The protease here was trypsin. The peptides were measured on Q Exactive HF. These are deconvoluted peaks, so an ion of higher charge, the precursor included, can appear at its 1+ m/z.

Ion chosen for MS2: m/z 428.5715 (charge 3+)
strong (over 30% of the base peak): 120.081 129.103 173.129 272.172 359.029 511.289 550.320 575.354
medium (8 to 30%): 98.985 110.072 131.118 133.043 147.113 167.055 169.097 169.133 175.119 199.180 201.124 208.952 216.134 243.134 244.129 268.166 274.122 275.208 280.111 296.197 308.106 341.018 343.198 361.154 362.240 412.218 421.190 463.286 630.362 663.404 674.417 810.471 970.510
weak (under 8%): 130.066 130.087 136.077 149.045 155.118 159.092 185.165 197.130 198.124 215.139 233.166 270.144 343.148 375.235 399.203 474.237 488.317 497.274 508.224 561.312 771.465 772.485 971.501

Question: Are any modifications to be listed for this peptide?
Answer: Yes, carbamidomethylation on C4.

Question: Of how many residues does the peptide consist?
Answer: Residues: 11.

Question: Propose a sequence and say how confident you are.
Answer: LSLC(cam)FISTSKK
Assignment confidence: confident
Lower-ranked matches: none close

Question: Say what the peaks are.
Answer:
120.081: imm(F)
129.103: y1-H2O
130.087: y1-NH3
133.043: imm(C(cam))
147.113: y1
173.129: a2
201.124: b2
275.208: y2
296.197: b3-H2O
361.154: SLC(cam) internal
362.240: y3
421.190: LC(cam)F internal
463.286: y4
474.237: b4
508.224: SLC(cam)F internal
550.320: y5
663.404: y6
810.471: y7
970.510: y8

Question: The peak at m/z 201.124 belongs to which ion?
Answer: m/z 201.124 is due to b2, that is, the first 2 residues (LS), charge 1+.